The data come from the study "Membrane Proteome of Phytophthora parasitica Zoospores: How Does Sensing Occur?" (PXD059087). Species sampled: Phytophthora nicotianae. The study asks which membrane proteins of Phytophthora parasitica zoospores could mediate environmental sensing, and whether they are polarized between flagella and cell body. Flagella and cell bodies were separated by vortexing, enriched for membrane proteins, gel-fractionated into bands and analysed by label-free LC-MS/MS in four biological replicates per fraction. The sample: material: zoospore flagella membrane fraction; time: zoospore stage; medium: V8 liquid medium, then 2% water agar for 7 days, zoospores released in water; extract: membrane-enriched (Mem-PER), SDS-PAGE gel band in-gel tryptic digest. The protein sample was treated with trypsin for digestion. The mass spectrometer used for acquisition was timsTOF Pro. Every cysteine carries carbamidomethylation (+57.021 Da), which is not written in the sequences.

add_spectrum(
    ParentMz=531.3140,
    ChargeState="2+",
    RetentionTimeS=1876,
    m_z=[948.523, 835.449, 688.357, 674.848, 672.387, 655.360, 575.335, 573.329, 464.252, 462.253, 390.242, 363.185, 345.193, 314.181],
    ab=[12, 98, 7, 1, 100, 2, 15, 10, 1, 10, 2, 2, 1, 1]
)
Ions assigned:
- 363.19: y3
- 462.25: y4
- 575.34: y5
- 672.39: y6
- 835.45: y7
- 948.52: y8
- 390.24: b3
- 655.36: y6-NH3
Shortlist:
  LIYPIVMGR 99%
Modifications: none; Chemical formula: C50H84N12O11S; Error: +2.9 ppm; Share of listed intensity explained: 92%; Backbone bonds with an ion: 6 of 8; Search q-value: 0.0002; Order not shown by the fragments: M7-R9